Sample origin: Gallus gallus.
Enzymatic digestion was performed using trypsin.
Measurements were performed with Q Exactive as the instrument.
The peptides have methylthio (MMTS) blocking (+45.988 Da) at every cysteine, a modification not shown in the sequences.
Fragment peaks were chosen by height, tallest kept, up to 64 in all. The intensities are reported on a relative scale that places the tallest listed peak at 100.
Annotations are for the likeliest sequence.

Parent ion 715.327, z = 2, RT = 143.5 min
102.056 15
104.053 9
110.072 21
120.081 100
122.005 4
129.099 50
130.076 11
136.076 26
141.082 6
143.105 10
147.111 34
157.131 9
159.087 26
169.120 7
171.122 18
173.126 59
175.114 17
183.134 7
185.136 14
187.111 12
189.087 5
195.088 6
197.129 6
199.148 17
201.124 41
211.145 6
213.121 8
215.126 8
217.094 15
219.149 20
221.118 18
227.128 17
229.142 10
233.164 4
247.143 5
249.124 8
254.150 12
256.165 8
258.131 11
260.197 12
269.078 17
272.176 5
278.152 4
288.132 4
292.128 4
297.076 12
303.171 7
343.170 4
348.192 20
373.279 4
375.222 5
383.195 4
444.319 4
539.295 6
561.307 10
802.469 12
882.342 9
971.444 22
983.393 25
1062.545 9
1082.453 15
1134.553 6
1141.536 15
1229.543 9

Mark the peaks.
y1 +K	147.111
y2 +L	260.197
y3 +D	375.222
y4 +W	561.307
y7 +CGD	882.342
y8 +T	983.393
y9 +V	1082.453
y10 +F	1229.543
b2 +SI	201.124
b3 +F	348.192
a2	173.126
immonium F	120.081

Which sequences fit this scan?
1) SIFVTCGDWDLK, probability 0.99